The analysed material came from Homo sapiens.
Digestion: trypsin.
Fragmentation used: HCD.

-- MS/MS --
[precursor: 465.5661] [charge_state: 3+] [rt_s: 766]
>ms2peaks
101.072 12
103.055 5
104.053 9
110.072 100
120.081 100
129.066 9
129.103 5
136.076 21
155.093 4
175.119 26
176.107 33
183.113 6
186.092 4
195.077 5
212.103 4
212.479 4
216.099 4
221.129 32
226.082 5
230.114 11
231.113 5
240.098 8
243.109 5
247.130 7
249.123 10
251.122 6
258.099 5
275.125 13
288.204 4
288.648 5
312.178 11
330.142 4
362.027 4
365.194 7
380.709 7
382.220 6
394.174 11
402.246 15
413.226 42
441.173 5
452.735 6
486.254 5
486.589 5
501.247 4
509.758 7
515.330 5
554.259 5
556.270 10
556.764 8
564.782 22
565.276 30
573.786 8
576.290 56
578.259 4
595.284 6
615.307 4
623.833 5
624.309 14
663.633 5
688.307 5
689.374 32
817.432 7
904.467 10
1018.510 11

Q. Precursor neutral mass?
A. From (m/z − 1.00728) × 3 we get 1393.676 Da.

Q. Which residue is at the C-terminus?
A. Arginine [R].

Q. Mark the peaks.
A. {"175.119": "y(1)", "312.178": "y(2)", "413.226": "y(3)", "576.290": "y(4)", "288.648": "y(4)++", "689.374": "y(5)", "817.432": "y(6)", "904.467": "y(7)", "452.735": "y(7)++", "1018.510": "y(8)", "509.758": "y(8)++", "573.786": "y(9)++", "624.309": "y(10)++", "249.123": "b(2)", "578.259": "b(5)", "501.247": "y(8)-NH3++", "564.782": "y(9)-H2O++", "565.276": "y(9)-NH3++", "615.307": "y(10)-H2O++", "231.113": "b(2)-H2O", "688.307": "b(6)-H2O", "221.129": "a(2)", "212.103": "internal-TQ-H2O", "216.099": "internal-SQ", "230.114": "internal-TQ", "243.109": "internal-QN", "330.142": "internal-QNS", "101.072": "imm(Q)", "110.072": "imm(H)", "120.081": "imm(F)", "136.076": "imm(Y)"}

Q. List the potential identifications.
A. FTQNSQLYTHR (confident, 99%)

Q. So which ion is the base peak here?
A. m/z: 110.072 | Ion: imm(H) | Description: the immonium ion of histidine